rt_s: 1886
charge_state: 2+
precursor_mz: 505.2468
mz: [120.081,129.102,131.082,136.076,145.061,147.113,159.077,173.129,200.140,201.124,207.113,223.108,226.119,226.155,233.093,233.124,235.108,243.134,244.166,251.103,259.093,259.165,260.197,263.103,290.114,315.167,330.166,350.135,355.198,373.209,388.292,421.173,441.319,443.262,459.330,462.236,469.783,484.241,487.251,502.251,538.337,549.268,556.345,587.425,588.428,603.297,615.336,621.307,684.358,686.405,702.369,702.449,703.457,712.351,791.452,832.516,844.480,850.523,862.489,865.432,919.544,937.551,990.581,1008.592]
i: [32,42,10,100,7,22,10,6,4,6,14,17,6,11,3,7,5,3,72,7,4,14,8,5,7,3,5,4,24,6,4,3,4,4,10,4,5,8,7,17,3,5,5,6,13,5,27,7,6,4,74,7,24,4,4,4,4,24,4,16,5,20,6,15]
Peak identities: 147.113 -> y1, 244.166 -> y2, 373.209 -> y3, 502.251 -> y4, 615.336 -> y5, 702.369 -> y6, 865.432 -> y7, 145.061 -> b2, 129.102 -> y1-H2O, 226.155 -> y2-H2O, 355.198 -> y3-H2O, 484.241 -> y4-H2O, 684.358 -> y6-H2O, 290.114 -> b3-H2O, 173.129 -> int. SL-CO, 201.124 -> int. SL, 223.108 -> int. SY-CO, 233.093 -> int. SY-H2O, 243.134 -> int. LE, 251.103 -> int. SY, 259.093 -> int. EE, 330.166 -> int. SLE, 136.076 -> immonium Y
Best candidate: GSYSLEEPK
Posterior probability: 99%
Modifications: none
Formula: C44H68N10O17
Theoretical neutral mass: 1008.4764 Da
Precursor error: +2.6 ppm
Share of listed intensity explained: 60%
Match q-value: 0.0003
Taxon: Homo sapiens
Another precursor seems to contribute: ASFDKAKLK [z=2] - 159.077 -> b2, 260.197 -> y2, 388.292 -> y3, 421.173 -> b4, 459.330 -> y4, 549.268 -> b5, 587.425 -> y5, 702.449 -> y6

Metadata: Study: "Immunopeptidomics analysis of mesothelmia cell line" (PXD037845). The sample was prepared from Homo sapiens. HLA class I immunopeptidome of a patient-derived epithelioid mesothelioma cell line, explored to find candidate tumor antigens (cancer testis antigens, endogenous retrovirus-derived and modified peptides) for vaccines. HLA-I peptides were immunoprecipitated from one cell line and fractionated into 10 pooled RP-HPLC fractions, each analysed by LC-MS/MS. Was there a digestion step? No, the peptides were measured without protease treatment. Run on Orbitrap Fusion.